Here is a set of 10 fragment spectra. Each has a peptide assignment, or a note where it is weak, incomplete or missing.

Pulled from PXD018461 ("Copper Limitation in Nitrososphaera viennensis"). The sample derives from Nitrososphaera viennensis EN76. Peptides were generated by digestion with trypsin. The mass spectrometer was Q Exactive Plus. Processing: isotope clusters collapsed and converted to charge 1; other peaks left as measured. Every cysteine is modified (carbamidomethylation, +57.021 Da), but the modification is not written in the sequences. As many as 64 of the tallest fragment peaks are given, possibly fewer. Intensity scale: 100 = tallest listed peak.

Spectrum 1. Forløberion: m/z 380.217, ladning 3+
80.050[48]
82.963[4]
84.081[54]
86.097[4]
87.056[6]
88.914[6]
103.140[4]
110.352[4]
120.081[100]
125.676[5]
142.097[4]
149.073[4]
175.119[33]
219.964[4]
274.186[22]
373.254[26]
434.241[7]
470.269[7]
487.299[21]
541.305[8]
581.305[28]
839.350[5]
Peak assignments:
  175.12 y1+
  274.19 y2+
  373.25 y3+
  487.30 y4+
  434.24 b4+
  581.31 b5+
  470.27 y4-NH3+
  541.31 y5-NH3+
  84.08 imm(K-NH3)
  87.06 imm(N)
  120.08 imm(F)
Match: KFTGFANVVR
Conf.: very high, 99%
Modifications: none
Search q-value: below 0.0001
Taxon: Nitrososphaera viennensis

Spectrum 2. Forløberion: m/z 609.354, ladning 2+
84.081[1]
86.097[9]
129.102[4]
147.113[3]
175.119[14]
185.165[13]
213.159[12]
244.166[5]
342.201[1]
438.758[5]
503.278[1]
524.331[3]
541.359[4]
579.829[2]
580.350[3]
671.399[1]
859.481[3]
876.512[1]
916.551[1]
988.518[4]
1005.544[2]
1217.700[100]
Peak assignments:
  175.12 y1+
  541.36 y4+
  876.51 y7+
  438.76 y7++
  1005.54 y8+
  503.28 y8++
  213.16 b2+
  342.20 b3+
  524.33 y4-NH3+
  671.40 y5-NH3+
  859.48 y7-NH3+
  988.52 y8-NH3+
  185.17 a2+
  1217.70 precursor+
  86.10 imm(L/I)
Match: VLESTFPLRR
Conf.: high, 90%
Modifications: none
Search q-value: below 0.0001
Taxon: Nitrososphaera viennensis

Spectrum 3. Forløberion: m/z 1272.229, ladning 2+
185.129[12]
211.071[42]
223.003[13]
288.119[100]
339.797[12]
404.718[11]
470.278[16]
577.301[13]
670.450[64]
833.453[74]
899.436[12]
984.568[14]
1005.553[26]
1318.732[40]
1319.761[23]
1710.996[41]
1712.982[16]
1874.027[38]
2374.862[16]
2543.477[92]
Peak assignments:
  670.45 y6+
  984.57 y9+
  1711.00 y16+
  470.28 b4+
  833.45 b7+
  1005.55 b9+
  1318.73 b12+
  1874.03 b17+
  185.13 int LA
Match: KPLMTYVTATLVQLANEPTVIIK
Conf.: high, 90%
Modifications: none
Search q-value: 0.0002
Taxon: Nitrososphaera viennensis

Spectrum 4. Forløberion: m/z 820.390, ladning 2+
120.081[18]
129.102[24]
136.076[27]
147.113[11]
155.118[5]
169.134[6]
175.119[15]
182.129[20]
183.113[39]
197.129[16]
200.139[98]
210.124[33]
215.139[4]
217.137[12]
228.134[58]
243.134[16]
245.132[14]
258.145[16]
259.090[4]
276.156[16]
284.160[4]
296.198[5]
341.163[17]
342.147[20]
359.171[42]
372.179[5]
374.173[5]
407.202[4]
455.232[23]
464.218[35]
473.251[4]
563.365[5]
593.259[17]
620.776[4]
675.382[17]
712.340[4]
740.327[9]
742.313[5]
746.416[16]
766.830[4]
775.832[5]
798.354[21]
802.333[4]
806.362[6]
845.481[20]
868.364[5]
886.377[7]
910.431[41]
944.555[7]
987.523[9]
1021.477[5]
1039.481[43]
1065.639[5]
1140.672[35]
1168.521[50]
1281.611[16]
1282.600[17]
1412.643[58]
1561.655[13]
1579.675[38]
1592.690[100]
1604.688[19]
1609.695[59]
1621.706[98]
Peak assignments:
  147.11 y1+
  276.16 y2+
  464.22 y4+
  593.26 y5+
  740.33 y6+
  910.43 y8+
  1039.48 y9+
  1168.52 y10+
  1281.61 y11+
  1412.64 y12+
  228.13 b2+
  359.17 b3+
  129.10 y1-H2O+
  258.15 y2-H2O+
  1021.48 y9-H2O+
  210.12 b2-H2O+
  341.16 b3-H2O+
  342.15 b3-NH3+
  455.23 b4-NH3+
  712.34 b6-H2O+
  200.14 a2+
  215.14 int LE-CO
  217.14 int ML-CO
  243.13 int LE
  245.13 int ML
  259.09 int EE
  372.18 int LEE
  374.17 int MLE
  120.08 imm(F)
Match: QVMLEEIGFEGMEK
Conf.: very high, 99%
Modifications: none
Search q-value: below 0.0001
Taxon: Nitrososphaera viennensis

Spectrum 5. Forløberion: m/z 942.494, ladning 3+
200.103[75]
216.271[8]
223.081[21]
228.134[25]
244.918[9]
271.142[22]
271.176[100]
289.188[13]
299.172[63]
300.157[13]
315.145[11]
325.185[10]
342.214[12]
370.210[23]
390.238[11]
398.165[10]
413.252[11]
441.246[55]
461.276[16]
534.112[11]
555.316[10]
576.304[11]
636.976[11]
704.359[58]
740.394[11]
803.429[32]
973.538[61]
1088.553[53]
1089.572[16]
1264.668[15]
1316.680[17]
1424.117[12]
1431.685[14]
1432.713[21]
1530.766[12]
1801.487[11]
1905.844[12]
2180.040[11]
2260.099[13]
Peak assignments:
  289.19 y3+
  390.24 y4+
  461.28 y5+
  576.30 y6+
  704.36 y7+
  803.43 y8+
  973.54 y10+
  1088.55 y11+
  1316.68 y13+
  1431.69 y14+
  1530.77 y15+
  200.10 b3+
  299.17 b4+
  370.21 b5+
  441.25 b6+
  740.39 b9+
  271.18 y3-H2O+
  342.21 a5+
  413.25 a6+
  228.13 int VQ
  300.16 int AID
  315.15 int WQ
Match: AAGVAAIDAIWQKVDDIDGLVQDATAAK
Conf.: very high, 99%
Modifications: none
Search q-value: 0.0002
Taxon: Nitrososphaera viennensis

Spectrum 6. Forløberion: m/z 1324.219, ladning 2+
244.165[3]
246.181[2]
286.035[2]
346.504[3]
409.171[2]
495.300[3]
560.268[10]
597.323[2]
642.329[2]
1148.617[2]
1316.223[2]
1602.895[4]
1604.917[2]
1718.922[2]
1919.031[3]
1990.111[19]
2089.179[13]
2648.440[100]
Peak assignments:
  246.18 y2+
  1602.90 y15+
  560.27 b6+
Match: SSASNIVASLDVTVRPAISSLGFEVK
Conf.: low, 60%

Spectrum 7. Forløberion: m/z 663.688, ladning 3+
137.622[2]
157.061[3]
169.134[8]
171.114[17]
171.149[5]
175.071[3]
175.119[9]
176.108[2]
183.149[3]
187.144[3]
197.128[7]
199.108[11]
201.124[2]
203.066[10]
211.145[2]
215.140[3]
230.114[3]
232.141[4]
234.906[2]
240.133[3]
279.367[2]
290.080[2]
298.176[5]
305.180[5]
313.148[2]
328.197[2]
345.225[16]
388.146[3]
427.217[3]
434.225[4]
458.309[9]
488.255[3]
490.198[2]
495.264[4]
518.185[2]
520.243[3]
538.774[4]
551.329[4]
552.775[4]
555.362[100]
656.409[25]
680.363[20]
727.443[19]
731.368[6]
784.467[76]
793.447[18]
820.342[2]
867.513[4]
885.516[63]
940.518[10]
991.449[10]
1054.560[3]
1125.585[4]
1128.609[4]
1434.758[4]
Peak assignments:
  175.12 y1+
  232.14 y2+
  345.23 y3+
  458.31 y4+
  555.36 y5+
  656.41 y6+
  727.44 y7+
  784.47 y8+
  885.52 y9+
  199.11 b2+
  298.18 b3+
  427.22 b4+
  991.45 b8+
  552.78 b9++
  328.20 y3-NH3+
  867.51 y9-H2O+
  171.11 a2+
  169.13 int PV-CO
  183.15 int PI-CO
  187.14 int LT-CO
  197.13 int PV
  211.15 int PI
  215.14 int LT
  230.11 int TGA
  290.08 int CE
Match: TPVEKFCELTGATPILGR
Conf.: very high, 99%
Modifications: only the fixed ones
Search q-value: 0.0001
Taxon: Nitrososphaera viennensis

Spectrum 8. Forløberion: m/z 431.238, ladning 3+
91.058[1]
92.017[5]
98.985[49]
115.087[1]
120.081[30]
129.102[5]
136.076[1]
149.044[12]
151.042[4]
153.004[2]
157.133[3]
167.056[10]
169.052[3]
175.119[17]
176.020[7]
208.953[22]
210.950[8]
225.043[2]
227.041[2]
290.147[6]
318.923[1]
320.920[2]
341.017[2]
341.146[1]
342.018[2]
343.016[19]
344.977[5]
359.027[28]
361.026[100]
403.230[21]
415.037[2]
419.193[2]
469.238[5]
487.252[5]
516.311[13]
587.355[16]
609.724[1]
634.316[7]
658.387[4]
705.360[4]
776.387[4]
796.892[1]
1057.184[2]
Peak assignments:
  175.12 y1+
  290.15 y2+
  403.23 y3+
  516.31 y4+
  587.36 y5+
  658.39 y6+
  487.25 b5+
  634.32 b6+
  705.36 b7+
  776.39 b8+
  469.24 b5-H2O+
  419.19 int PSSF
  120.08 imm(F)
Match: KSPSSFAALIDR
Conf.: very high, 99%
Modifications: none
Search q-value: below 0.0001
Taxon: Nitrososphaera viennensis

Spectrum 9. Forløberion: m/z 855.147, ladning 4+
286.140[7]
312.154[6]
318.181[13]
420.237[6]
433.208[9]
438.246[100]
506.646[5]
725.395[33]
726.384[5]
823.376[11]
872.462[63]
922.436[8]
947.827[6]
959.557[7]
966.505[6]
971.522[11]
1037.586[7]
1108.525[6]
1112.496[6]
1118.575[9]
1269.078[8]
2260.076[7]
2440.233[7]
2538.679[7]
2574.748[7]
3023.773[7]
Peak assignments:
  438.25 y4+
  725.40 y7+
  872.46 y8+
  971.52 y9+
  1118.58 y10+
  1269.08 y22++
  318.18 b3+
  433.21 b4+
  420.24 y4-H2O+
Match: GFIDLTFSPMDMEKLANNCDM(ox)VFTSVPHGK
Conf.: low, 40%
Also possible: GFIDLTFSPMDM(ox)EKLANNCDMVFTSVPHGK, very low, 25%; GFIDLTFSPM(ox)DMEKLANNCDMVFTSVPHGK, very low, 25%
Taxon: Nitrososphaera viennensis

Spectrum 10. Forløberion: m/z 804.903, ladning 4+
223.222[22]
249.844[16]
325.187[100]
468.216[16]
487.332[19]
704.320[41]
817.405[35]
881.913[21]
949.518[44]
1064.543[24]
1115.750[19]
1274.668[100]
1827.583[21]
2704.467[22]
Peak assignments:
  487.33 y4+
  949.52 y8+
  1064.54 y9+
  1274.67 y11+
  881.91 y16++
  704.32 b7+
  817.41 b8+
  325.19 int PLN
Match: FADALDAIPLNLAENAGMDPIDTMTELRAK
Conf.: low, 60%